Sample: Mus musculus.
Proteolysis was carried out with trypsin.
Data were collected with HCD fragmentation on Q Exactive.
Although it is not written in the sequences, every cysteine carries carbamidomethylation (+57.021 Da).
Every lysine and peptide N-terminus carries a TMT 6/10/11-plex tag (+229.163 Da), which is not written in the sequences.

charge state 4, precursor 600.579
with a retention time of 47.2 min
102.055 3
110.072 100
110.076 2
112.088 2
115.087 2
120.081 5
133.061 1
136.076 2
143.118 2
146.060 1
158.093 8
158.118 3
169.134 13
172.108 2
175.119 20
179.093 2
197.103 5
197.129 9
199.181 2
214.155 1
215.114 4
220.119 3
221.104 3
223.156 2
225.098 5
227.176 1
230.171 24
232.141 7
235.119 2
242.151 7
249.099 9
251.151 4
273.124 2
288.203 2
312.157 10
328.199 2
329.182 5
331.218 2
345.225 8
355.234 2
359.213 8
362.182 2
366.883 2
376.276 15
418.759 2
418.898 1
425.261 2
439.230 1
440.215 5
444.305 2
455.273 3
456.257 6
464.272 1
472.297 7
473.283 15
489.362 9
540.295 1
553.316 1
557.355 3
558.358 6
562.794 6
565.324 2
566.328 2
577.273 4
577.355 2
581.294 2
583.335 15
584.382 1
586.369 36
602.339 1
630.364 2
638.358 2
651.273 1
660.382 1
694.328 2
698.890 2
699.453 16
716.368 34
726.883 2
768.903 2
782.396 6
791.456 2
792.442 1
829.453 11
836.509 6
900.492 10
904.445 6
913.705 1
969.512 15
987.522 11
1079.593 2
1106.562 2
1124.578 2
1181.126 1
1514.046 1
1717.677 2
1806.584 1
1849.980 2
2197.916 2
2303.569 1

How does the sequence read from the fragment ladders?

The precursor sits at m/z 600.579 with charge 4+, so the neutral mass is 2398.287 Da.

From a start of water plus a proton (19.018), the y ions read from the C-terminal end:
y1 175.119: +156.101 = R
y2 232.141: +57.022 = G
y3 345.225: +113.084 = L/I
y4 473.283: +128.058 = Q
y5 586.369: +113.086 = L/I
y6 699.453: +113.084 = L/I
y7 836.509: +137.056 = H
y9 1079.593: +243.084 = perhaps D + Q, or E + N, or G + W (order unknown)
Remaining mass between the last y ion and MH+: 1319.70 = an unresolved gap

b ions in order from the N-terminus, measured from a proton (1.007):
b1 359.213: +358.206 = E with the terminal +229.16
b2 472.297: +113.084 = L/I
b4 716.368: +244.071 = perhaps D + E, or M(+15.99) + P (order unknown)
b5 829.453: +113.085 = L/I
b6 900.492: +71.039 = A
b7 987.522: +87.030 = S
b8 1124.578: +137.056 = H

Between the cleavages of b 1124.578 and y 1079.593, by the precursor mass: 196.13 = perhaps P + V (order unknown)

Together the steps give EL[gap 244.071]LASH[gap 196.13][gap 243.084]HLLQLGR, with each open stretch written as its mass. L = Leu or Ile.

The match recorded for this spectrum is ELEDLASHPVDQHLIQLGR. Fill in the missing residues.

244.071 = ED (calculated 244.070)
196.13 = PV (calculated 196.121)
243.084 = DQ (calculated 243.086)
Whole peptide: calculated 2398.281 Da, measured 2398.287.

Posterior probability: 0.99
Peak annotations:
  102.055 imm. E
  110.072 imm. H
  112.088 imm. R-17
  158.093 y1-17
  169.134 internal-PV-28
  175.119 y1
  197.103 internal-SH-28
  197.129 internal-PV
  199.181 internal-LI-28
  214.155 internal-IQ-28
  215.114 y2-17
  223.156 internal-HL-28
  225.098 internal-SH
  227.176 internal-LI
  230.171 cleaved tag
  232.141 y2
  235.119 internal-HP
  242.151 internal-IQ
  251.151 internal-HL
  312.157 internal-PVD
  328.199 y3-17
  331.218 a1
  345.225 y3
  355.234 internal-LIQ
  359.213 b1
  418.759 y7(2+)
  440.215 internal-PVDQ
  444.305 a2
  455.273 y4-18
  456.257 y4-17
  472.297 b2
  473.283 y4
  562.794 b8(2+)
  577.273 internal-PVDQH
  583.335 b3-18
  586.369 y5
  638.358 y11(2+)
  699.453 y6
  716.368 b4
  782.396 b12(2+)
  829.453 b5
  836.509 y7
  900.492 b6
  969.512 b7-18
  987.522 b7
  1079.593 y9
  1106.562 b8-18
  1124.578 b8